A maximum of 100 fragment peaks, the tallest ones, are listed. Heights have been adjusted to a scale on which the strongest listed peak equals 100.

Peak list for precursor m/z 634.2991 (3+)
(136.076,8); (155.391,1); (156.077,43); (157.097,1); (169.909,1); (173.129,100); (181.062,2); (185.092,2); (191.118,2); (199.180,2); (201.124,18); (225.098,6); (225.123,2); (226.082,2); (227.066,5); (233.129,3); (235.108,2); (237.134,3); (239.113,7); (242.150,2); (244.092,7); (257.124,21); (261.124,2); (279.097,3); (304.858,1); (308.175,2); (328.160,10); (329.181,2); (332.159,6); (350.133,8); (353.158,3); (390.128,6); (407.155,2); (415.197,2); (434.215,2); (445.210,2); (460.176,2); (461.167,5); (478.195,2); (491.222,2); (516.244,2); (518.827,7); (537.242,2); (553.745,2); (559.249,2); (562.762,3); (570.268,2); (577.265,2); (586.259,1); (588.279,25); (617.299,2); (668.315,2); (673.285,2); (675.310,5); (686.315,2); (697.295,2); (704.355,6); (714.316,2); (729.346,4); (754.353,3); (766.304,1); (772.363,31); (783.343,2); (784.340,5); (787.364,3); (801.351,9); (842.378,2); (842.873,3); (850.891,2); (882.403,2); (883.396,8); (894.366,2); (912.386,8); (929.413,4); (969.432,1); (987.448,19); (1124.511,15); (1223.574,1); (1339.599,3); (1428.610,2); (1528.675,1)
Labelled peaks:
136.076: imm. Y
156.077: y1
157.097: PS-28 internal
173.129: a2
185.092: PS internal
201.124: b2
225.098: HS internal
233.129: PY-28 internal
235.108: YA internal
237.134: VH internal
239.113: y2-18
242.150: LQ internal
244.092: QD internal
257.124: y2
261.124: PY internal
279.097: DY internal
328.160: y3
329.181: b3
332.159: PYA internal
350.133: DYA internal
353.158: HSQ internal
407.155: QDY internal
445.210: PSPY internal
478.195: QDYA internal
491.222: y4
516.244: PSPYA internal
553.745: y10-18(2+)
562.762: y10(2+)
570.268: y5-18
588.279: y5
675.310: y6
729.346: y13(2+)
754.353: y7-18
772.363: y7
787.364: b14(2+)
842.378: y15-17(2+)
842.873: y15-17(2+) 13C
850.891: y15(2+)
882.403: y8-18
883.396: y8-17
969.432: y9-18
987.448: y9
1124.511: y10
1223.574: y11
Matches:
1) SLQDYAVHSQPSPYATH: 99%
Modifications: none | Elemental formula: C84H121N23O28 | Monoisotopic mass: 1899.8751 Da | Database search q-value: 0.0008 | Specificity: one end was not made by the enzyme | Order taken from the database: S1-L2, Y5-A6, S9-Q10

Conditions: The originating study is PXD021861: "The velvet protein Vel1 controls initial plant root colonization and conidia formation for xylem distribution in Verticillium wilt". Organism of origin: Verticillium dahliae JR2. Sample conditions: strain: JR2; material: mycelium; medium: potato dextrose medium; time: 72 h growth; extract: GFP-Trap affinity pull-down. The protein sample was treated with trypsin for digestion. Instrument used: Q Exactive HF. These are deconvoluted peaks, so an ion of higher charge, the precursor included, can appear at its 1+ m/z.